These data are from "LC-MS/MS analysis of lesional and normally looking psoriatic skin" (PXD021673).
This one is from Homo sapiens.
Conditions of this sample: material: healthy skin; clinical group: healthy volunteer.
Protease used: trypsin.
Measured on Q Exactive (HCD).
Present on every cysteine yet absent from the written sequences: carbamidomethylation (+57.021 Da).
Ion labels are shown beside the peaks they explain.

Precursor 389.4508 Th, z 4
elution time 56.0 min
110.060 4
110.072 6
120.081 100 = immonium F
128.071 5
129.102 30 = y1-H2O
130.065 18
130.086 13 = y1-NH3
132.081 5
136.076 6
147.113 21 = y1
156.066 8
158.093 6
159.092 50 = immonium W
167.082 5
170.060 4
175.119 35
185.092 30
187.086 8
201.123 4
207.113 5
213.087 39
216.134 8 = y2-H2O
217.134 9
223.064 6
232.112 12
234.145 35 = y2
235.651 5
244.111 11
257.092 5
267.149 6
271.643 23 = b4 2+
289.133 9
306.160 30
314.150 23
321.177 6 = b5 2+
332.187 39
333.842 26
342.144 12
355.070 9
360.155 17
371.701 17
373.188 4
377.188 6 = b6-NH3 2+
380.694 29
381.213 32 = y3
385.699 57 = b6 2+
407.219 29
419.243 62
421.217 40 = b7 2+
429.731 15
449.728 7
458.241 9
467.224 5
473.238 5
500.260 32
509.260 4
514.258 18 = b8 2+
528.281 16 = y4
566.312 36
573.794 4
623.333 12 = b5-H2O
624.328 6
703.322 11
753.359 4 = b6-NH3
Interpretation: NRRDVEAWFFSK
Reliability: secure, 99%
Modifications: none | Molecular formula: C71H103N21O19 | Monoisotopic mass: 1553.7739 Da | Error: +0.1 ppm | Matched intensity: 41% | Bond coverage: 8 of 11 | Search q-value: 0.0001 | Taxon: Homo sapiens | Precursor neutral mass: 1553.774 Da | Residues whose order the peaks leave open: N1-D4